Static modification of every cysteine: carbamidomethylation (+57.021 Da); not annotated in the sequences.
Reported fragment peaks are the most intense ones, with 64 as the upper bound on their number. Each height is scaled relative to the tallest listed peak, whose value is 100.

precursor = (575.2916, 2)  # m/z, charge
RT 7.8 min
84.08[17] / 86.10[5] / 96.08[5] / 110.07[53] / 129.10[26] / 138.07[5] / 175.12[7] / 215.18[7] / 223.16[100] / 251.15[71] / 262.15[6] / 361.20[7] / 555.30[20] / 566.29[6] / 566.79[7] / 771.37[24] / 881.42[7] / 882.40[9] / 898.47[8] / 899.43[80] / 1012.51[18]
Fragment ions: 175.12: y_1, 262.15: y_2, 555.30: y_5, 771.37: y_7, 899.43: y_8, 1012.51: y_9, 251.15: b_2, 881.42: y_8-H2O, 882.40: y_8-NH3, 361.20: b_3-H2O, 223.16: a_2, 566.29: precursor-H2O 2+, 86.10: imm(L/I), 110.07: imm(H), 566.79: precursor-H2O 2+ isotope
Proposed peptide: HIQTDGVHSR (firm, 99%)
Mods: none; Intensity explained: 86%; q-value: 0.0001; From protein: ATP-dependent RNA helicase (100122509, A0A7M7H922); Residues: 464-473; Taxon: Nasonia vitripennis

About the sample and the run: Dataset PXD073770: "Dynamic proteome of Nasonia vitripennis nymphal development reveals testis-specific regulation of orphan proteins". Sample source (organism): Nasonia vitripennis. The proteins underwent trypsin digestion. Acquired on Q Exactive HF.